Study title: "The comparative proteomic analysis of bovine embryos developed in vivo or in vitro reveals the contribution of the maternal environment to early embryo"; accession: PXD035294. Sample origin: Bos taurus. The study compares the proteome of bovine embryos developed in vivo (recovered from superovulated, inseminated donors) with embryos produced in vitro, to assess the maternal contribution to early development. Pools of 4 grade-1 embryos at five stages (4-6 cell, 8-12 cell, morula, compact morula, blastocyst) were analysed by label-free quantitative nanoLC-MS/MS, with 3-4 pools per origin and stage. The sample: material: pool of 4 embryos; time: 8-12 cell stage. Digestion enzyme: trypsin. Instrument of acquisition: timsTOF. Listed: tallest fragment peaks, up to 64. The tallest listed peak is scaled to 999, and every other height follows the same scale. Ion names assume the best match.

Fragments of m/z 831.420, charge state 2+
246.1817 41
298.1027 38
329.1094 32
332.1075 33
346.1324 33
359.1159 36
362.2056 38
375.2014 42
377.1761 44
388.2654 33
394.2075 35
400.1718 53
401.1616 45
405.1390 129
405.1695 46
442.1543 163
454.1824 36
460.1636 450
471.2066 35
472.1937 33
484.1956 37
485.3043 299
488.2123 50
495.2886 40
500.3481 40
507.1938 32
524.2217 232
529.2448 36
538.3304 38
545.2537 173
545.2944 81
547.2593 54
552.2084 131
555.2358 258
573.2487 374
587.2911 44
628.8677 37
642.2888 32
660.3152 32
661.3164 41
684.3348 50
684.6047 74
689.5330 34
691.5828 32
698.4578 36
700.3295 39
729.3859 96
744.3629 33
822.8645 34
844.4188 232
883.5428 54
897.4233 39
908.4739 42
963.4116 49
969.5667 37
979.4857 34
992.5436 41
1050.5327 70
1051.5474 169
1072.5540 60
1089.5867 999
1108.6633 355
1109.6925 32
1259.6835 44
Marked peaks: 1089.5867 y9; 460.1636 b5; 573.2487 b6; 555.2358 b6-H2O; 545.2537 a6; 442.1543 b5-H2O; 729.3859 internal-PNLQLY; 545.2944 y9^2; 1072.5540 y9-NH3; 1259.6835 y11; 246.1817 y2; 992.5436 y8; 897.4233 b9; 332.1075 b3
Candidate: DDTAGIPNLQLYDVK (prob. 0.99)
Modified residues: none
Chemical formula: C73H116N18O26
Bonds covered: 7 of 14
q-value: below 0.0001
Protein: Eukaryotic translation initiation factor 2A (EIF2A, A0AAA9SB04)